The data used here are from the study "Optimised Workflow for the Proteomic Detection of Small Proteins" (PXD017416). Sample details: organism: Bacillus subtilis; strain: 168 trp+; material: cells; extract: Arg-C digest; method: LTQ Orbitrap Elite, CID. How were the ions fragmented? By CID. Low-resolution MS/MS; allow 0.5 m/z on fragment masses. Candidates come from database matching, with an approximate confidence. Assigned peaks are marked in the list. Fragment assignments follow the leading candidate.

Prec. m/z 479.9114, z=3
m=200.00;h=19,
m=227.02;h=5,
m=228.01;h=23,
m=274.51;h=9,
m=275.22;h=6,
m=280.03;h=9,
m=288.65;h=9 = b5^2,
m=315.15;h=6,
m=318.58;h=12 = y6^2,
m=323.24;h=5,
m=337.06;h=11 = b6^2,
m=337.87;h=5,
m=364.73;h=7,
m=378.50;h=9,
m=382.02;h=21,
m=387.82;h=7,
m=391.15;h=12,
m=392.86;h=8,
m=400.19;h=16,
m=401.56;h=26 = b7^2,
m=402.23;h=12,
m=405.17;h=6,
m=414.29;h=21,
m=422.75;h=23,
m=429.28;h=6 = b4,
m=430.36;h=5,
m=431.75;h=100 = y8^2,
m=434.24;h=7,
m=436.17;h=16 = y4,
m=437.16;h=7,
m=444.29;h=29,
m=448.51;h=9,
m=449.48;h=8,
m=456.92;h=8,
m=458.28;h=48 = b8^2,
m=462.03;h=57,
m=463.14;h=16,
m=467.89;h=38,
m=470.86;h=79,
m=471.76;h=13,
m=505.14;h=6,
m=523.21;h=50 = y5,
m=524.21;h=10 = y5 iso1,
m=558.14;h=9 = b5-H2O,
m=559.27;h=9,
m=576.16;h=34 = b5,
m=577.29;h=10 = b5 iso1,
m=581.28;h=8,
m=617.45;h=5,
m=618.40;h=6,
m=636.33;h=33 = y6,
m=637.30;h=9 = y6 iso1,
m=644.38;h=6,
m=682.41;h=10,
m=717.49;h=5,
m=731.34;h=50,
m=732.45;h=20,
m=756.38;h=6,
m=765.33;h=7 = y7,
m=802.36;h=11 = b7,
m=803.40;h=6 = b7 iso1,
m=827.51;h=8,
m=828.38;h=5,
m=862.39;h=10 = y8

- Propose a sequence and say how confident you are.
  {"GKNEFPEISTTSK": 0.99}

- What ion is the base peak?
  That peak, m/z 431.75, is y8^2: the last 8 residues (PEISTTSK), charge 2+.

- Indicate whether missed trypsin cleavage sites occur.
  Yes, 1: after K2.

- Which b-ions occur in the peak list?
  b4, b5, b6, b7 and b8.

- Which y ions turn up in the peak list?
  y4, y5, y6, y7 and y8.